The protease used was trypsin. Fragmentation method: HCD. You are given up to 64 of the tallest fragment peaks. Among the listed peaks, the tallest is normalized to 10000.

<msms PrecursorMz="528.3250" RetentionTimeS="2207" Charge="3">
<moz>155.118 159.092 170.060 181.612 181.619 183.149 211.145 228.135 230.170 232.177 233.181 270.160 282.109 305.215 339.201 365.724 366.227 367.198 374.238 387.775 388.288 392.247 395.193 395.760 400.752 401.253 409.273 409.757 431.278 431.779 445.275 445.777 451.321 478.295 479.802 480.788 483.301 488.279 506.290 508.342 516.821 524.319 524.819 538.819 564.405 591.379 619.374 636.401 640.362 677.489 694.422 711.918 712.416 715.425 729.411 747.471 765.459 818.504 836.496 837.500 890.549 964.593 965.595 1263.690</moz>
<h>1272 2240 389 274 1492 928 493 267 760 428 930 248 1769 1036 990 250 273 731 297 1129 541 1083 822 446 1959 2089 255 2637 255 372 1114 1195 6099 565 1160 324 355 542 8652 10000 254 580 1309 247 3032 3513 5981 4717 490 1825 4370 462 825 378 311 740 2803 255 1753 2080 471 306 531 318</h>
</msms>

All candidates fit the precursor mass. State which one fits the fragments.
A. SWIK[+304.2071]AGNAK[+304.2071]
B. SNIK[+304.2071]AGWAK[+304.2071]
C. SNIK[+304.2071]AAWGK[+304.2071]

C, namely SNIK[+304.2071]AAWGK[+304.2071]. Series b and y, matched ions: 4 for A, 7 for B and 10 for C.

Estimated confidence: near certain
Fragment ions: immonium W at 159.092 | cleaved tag at 305.215 | y3-NH3 2+ at 339.201 | b4-NH3 2+ at 365.724 | b4 2+ at 374.238 | b5-H2O 2+ at 400.752 | b5 2+ at 409.757 | b6 2+ at 445.275 | b6 2+ isotope at 445.777 | y1 at 451.321 | y2 at 508.342 | y3 at 694.422 | b4 at 747.471 | y4 at 765.459 | b5 at 818.504 | y5 at 836.496